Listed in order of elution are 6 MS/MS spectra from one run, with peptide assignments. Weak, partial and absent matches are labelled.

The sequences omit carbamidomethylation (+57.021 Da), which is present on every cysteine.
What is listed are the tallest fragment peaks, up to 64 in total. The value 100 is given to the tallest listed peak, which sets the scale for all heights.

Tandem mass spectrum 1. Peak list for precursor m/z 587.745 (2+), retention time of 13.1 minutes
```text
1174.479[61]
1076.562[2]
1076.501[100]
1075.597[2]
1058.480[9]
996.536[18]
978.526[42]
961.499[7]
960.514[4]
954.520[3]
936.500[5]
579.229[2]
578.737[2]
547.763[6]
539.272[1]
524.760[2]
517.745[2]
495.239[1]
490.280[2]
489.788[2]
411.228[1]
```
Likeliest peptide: no reliable match

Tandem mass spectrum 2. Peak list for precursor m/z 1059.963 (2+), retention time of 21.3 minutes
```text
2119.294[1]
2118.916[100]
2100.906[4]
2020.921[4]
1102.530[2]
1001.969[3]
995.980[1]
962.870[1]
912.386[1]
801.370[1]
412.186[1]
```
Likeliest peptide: no reliable match

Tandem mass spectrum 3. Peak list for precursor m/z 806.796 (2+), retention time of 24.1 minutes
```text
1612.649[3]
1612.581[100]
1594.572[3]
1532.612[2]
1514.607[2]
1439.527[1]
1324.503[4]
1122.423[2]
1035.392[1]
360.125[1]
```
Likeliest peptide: [Acetyl]-MSGLSFS[Phospho]EMEGCR
Certainty: doubtful, 15%
Close rivals: [Acetyl]-MSGLS[Phospho]FSEMEGCR, doubtful, 15%
Localization is not certain.
Assignments, taking the likeliest candidate: y12 (1439.527) | p (1612.581)

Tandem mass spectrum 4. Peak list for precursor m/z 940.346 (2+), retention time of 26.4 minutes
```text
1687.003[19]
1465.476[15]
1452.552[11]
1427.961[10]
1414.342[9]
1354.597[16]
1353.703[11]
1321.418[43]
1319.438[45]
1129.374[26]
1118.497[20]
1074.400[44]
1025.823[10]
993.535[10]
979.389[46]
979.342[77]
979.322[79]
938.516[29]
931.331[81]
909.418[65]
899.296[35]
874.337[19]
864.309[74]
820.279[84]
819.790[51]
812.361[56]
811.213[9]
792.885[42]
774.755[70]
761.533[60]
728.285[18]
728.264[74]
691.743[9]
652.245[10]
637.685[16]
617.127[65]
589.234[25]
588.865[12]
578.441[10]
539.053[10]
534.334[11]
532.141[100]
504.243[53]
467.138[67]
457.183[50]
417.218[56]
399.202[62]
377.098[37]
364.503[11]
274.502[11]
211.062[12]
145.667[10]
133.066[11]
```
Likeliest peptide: no reliable match

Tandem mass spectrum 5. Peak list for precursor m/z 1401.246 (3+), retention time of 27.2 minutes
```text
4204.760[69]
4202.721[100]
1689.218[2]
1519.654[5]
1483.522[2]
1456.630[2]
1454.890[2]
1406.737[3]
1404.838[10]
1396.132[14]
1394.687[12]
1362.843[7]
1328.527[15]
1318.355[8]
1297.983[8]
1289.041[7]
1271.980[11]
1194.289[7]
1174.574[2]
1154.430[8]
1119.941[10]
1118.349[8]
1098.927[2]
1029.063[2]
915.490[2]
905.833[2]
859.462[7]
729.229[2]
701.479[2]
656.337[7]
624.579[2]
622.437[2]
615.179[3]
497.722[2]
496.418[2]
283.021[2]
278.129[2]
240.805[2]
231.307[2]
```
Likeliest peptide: unidentified

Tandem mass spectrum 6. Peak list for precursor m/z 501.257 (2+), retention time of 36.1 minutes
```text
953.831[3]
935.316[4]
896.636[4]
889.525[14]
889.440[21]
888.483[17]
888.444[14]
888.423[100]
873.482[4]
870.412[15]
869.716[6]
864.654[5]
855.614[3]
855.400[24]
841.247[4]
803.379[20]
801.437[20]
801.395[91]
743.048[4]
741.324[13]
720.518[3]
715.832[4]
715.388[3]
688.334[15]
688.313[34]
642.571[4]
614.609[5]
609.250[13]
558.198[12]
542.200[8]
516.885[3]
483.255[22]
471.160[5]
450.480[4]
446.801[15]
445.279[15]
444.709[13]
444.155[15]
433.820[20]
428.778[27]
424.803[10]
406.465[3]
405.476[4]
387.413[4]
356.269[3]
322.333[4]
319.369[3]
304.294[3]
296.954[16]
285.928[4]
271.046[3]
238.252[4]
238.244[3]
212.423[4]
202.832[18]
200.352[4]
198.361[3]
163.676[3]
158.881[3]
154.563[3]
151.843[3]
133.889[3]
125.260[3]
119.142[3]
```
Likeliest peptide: LSIY[Phospho]NALK
Certainty: doubtful, 35%
Close rivals: none
Assignments: y4 (445.279) | y5 (688.313) | y6 (801.395) | y7 (888.423) | y7^2 (444.709) | b7 (855.400) | y7-H2O (870.412) | int(SIY[Phospho]) (444.155) | int(IY[Phospho]NA) (542.200) | int(SIY[Phospho]N) (558.198)

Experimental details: Material from Homo sapiens was analysed. Conditions of this sample: strain: HEK293T; material: cell lysate; extract: TiO2 phosphopeptide enrichment. The proteins were cleaved with trypsin.